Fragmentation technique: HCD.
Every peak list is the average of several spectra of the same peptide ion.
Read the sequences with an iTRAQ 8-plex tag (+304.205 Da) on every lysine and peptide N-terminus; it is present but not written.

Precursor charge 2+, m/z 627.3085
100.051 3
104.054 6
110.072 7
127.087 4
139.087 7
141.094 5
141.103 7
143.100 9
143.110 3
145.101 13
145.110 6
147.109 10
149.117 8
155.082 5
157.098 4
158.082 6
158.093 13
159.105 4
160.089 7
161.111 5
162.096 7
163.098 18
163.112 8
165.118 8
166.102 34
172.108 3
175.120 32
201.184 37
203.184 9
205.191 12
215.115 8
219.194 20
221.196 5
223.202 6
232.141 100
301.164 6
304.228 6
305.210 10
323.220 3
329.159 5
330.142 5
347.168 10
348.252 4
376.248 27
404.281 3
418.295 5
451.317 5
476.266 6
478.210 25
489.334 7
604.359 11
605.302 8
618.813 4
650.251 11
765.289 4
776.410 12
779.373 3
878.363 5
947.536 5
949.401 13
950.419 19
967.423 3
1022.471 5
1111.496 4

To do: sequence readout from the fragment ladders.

The 2+ precursor at m/z 627.3085 corresponds to a neutral mass of 1252.602 Da.

Reading the y ions from the C-terminus, with water plus a proton (19.018) as the start:
y1 175.120: +156.102 = R
y2 232.141: +57.021 = G
y3 347.168: +115.027 = perhaps D
y4 478.210: +131.042 = M
y6 650.251: +172.041 = a gap consistent with D + G
y7 765.289: +115.038 = D
y8 878.363: +113.074 = L/I
The whole peptide (MH+) lies 375.25 above the last y ion, matching A with the terminal +304.21

b series read N-terminus first; origin at a proton (1.007):
b1 376.248: +375.241 = A with the terminal +304.21
b2 489.334: +113.086 = L/I
b3 604.359: +115.025 = D
b5 776.410: +172.051 = a gap consistent with D + G
b7 1022.471: +246.061 = a gap consistent with D + M
From the last b ion up to MH+ less water: 213.13 = a gap consistent with G + R, or N + V

From these steps alone: ALD(172.051 Da)M(115.027 Da)GR. Read L as L or I.

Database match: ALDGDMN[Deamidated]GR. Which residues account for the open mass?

GD weighs 172.048, for the gap of 172.051.
N[Deamidated] weighs 115.027, for the gap of 115.027.
Total: 1252.602 Da calculated, 1252.602 Da from the precursor.

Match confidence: 99%
Peak assignments: {"y1": 175.120, "y2": 232.141, "y3": 347.168, "y4": 478.210, "y6": 650.251, "y7": 765.289, "y8": 878.363, "b1": 376.248, "b2": 489.334, "b3": 604.359, "b5": 776.410, "b7": 1022.471, "y1-NH3": 158.093, "y2-NH3": 215.115, "y3-H2O": 329.159, "y3-NH3": 330.142, "a1": 348.252, "M immonium": 104.054, "whole tag": 305.210}